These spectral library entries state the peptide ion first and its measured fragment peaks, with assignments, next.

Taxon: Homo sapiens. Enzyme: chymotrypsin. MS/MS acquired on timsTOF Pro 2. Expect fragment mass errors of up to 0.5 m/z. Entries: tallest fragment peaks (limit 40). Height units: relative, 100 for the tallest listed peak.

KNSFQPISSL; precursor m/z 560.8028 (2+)
219.17	19	y2
270.18	13	?
270.22	12	?
272.16	18	?
301.19	13	?
306.20	31	y3
416.78	12	?
426.33	12	?
436.24	11	?
460.24	12	b4-NH3
471.80	17	?
481.29	12	?
516.33	74	y5
517.34	21	y5 13C
543.32	11	?
549.98	14	?
564.31	11	?
567.91	12	?
584.17	12	?
587.31	23	b5-H2O
589.30	16	?
605.32	100	b5
606.32	61	?
607.33	12	?
660.37	12	?
702.37	14	b6
753.39	12	?
757.39	22	?
780.42	16	?
792.37	15	?
815.45	69	b7
816.45	27	b7 13C
826.48	20	?
835.53	21	?
836.53	24	?
854.48	13	?
874.49	13	a8
884.47	12	b8-H2O
903.47	15	?
989.49	27	b9
How sure: 98%

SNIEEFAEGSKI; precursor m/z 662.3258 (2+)
202.11	12	b2
270.18	12	?
315.20	22	b3
330.17	10	y3-NH3
372.21	10	?
404.28	18	y4
427.21	25	b4-NH3
438.27	16	?
444.23	16	b4
445.24	13	?
456.27	27	?
473.26	9	?
485.26	10	?
498.30	12	?
533.31	37	y5
544.14	11	?
556.24	12	b5-NH3
556.25	11	?
586.27	12	y6-H2O
590.81	44	?
598.79	9	?
604.35	45	y6
607.29	17	?
644.82	21	?
653.83	41	?
654.33	22	?
656.31	9	?
683.31	66	?
748.40	10	?
751.41	65	y7
752.42	30	y7 13C
807.44	13	?
869.38	60	?
880.44	100	y8
881.45	23	y8 13C
882.45	13	?
1009.47	92	y9
1010.48	48	y9 13C
1011.49	11	?
1122.55	25	y10
How sure: 99%